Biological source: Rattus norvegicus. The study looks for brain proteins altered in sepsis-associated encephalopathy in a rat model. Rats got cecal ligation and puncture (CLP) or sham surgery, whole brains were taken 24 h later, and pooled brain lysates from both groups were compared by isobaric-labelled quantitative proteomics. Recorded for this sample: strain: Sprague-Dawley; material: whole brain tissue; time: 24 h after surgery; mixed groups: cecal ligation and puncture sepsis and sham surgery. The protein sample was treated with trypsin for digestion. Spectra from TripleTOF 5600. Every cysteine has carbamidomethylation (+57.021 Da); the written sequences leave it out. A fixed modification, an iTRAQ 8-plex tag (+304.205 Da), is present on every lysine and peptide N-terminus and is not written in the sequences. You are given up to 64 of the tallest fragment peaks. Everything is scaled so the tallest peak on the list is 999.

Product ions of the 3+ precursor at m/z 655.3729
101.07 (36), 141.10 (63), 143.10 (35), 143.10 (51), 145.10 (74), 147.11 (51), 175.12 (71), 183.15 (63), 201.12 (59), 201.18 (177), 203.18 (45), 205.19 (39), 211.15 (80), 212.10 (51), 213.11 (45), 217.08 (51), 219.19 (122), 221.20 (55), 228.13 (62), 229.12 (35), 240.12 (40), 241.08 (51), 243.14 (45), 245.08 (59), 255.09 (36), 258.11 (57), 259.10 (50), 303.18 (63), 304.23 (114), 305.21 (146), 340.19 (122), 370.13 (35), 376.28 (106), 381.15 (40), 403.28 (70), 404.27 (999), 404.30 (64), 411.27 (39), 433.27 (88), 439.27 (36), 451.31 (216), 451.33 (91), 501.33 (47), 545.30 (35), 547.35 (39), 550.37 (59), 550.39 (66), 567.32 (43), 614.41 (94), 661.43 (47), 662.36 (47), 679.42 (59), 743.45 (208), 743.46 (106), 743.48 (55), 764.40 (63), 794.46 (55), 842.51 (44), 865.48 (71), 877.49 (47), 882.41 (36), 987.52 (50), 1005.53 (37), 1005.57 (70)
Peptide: VPLEVQEADEVK
Probability correct: 99%
Lower-ranked matches: none close
Molecular formula: C73[13C]14H146N20[15N]2O28
Monoisotopic mass: 1963.1087 Da
Precursor mass error: -6.0 ppm
Intensity explained: 39%
Order taken from the database: Q6-E7
What each peak is:
404.27: b1
451.31: y1
305.21: cleaved tag
376.28: a1
743.46: b4
614.41: b3
865.48: y5
550.39: y2
679.42: y3
794.46: y4
501.33: b2
842.51: b5
101.07: imm(Q)